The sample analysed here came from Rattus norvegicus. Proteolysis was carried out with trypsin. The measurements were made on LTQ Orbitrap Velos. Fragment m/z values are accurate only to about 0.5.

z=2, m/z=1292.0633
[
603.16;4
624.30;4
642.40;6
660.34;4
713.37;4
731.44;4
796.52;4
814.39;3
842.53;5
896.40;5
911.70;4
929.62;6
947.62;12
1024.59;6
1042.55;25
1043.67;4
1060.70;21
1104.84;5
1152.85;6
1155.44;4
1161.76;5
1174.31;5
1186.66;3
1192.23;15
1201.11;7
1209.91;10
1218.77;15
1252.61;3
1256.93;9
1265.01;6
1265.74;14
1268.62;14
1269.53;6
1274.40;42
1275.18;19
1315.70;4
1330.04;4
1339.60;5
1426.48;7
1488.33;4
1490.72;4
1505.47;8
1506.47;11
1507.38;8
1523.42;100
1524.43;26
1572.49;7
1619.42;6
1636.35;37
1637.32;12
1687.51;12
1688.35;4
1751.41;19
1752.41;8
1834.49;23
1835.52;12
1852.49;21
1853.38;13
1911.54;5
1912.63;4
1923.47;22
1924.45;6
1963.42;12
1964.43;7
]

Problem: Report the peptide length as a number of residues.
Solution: Its length is 24 residues.

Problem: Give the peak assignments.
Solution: y13 (1523.42) | y14 (1636.35) | y13 isotope (1524.43) | b18 or y16-18 (1834.49) | y17 (1923.47) | y16 (1852.49) | y15 (1751.41) | y22^2+ (1192.23) | y16 isotope (1853.38) | y14 isotope (1637.32) | b17 (1687.51) | b19 (1963.42) | y13-18 (1505.47) | y15 isotope (1752.41) | b19 isotope (1964.43) | b16 (1572.49) | y17 isotope (1924.45) | y14-17 (1619.42) | b17 isotope (1688.35)

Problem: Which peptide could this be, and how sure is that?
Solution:
* SLGDSSLATDLPSAKEDFEEDNNE (almost certain)

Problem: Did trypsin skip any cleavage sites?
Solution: 1 in total, after K15.

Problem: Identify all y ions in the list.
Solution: y13, y14, y15, y16, y17 and y22.

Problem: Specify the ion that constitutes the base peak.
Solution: Peak at m/z 1523.42, assigned y13: the last 13 residues (PSAKEDFEEDNNE), charge 1+.